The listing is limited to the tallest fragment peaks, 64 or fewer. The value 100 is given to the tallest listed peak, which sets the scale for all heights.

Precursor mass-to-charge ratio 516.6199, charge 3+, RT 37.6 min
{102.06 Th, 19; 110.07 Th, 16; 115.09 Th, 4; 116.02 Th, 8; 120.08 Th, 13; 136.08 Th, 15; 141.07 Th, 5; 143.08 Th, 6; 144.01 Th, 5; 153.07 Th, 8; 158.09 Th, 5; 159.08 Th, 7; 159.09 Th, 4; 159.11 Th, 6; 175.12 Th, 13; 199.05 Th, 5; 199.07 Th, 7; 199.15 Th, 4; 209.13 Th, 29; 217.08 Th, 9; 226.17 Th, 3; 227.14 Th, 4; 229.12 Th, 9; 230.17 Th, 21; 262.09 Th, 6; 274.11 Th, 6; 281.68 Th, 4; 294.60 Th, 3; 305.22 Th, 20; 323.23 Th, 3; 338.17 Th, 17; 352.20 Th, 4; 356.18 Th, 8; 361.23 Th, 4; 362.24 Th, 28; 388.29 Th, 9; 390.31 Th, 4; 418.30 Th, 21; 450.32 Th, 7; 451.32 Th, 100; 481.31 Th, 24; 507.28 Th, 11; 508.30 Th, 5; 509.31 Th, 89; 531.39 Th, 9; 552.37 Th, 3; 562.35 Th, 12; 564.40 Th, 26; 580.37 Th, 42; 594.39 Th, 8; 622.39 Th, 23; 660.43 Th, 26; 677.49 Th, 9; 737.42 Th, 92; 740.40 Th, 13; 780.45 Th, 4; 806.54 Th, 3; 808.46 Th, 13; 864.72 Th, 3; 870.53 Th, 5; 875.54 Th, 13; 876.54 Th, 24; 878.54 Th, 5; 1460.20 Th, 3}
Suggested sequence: [+304.2071]-GFLDAC[+57.0215]EK[+304.2071]
Match confidence: 0.99
Close rivals: -
Mods: a TMTpro tag on the N-terminus, carbamidomethylation on C6 and a TMTpro tag on K8
Elemental formula: C56[13C]14H112N12[15N]4O20S
Monoisotopic mass: 1546.8311 Da
Precursor error: +4.4 ppm
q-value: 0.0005
From protein: Elongation factor G, mitochondrial (Gfm1, Q8K0D5)
Organism: Mus musculus
Order taken from the database: none
Peak identities: {"451.32": "y1", "737.42": "b4", "509.31": "b2", "580.37": "y2", "362.24": "b1", "481.31": "a2", "622.39": "b3", "305.22": "whole tag", "102.06": "E immonium", "740.40": "y3", "120.08": "F immonium", "808.46": "b5", "562.35": "y2-H2O", "229.12": "int(LD)", "594.39": "a3", "281.68": "y2-H2O++", "226.17": "y1++"}

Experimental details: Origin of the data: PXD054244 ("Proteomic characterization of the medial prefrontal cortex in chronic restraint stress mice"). Source organism: Mus musculus. Recorded for this sample: material: medial prefrontal cortex. Proteolysis: trypsin. Mass spectrometer used: Orbitrap Fusion Lumos.